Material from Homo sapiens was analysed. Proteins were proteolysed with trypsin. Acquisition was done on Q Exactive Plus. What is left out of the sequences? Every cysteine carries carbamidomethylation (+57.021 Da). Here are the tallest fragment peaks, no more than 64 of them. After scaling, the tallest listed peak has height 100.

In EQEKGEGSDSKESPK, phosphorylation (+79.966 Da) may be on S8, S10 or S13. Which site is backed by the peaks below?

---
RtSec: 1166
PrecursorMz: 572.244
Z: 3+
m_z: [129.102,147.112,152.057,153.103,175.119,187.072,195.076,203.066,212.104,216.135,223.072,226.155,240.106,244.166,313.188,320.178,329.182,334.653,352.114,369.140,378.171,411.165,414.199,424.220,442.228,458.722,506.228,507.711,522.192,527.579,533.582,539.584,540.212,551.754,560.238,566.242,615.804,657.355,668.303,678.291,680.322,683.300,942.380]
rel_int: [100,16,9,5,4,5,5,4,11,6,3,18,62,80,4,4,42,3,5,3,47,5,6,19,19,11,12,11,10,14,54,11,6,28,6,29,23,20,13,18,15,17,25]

A fit to y3+ at 411.165, y4+ at 540.212 and y5+ at 668.303 is obtained with S13 and not with S10. Supporting ion data: y6++ at 378.171, y4+ at 540.212 and y5+ at 668.303. Fit: S13, not S8. Site assignment: S13 (EQEKGEGSDSKES[+79.9663]PK).

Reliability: very high
Annotation: y1-H2O+ (129.102), y1+ (147.112), internal GE (187.072), internal SD (203.066), internal SK (216.135), y2-H2O+ (226.155), y2+ (244.166), y3-H3PO4+ (313.188), y6-H3PO4++ (329.182), y5++ (334.653), b3-H2O+ (369.140), y6++ (378.171), y3+ (411.165), y4-H3PO4+ (442.228), y9-H3PO4++ (458.722), y9++ (507.711), y4-H2O+ (522.192), precursor-H3PO4+++ (539.584), y4+ (540.212), y11-H3PO4++ (551.754), precursor-H2O+++ (566.242), y12-H3PO4++ (615.804), y6-H3PO4+ (657.355), y5+ (668.303), y13-H3PO4++ (680.322), b6-H2O+ (683.300), b9-H2O+ (942.380)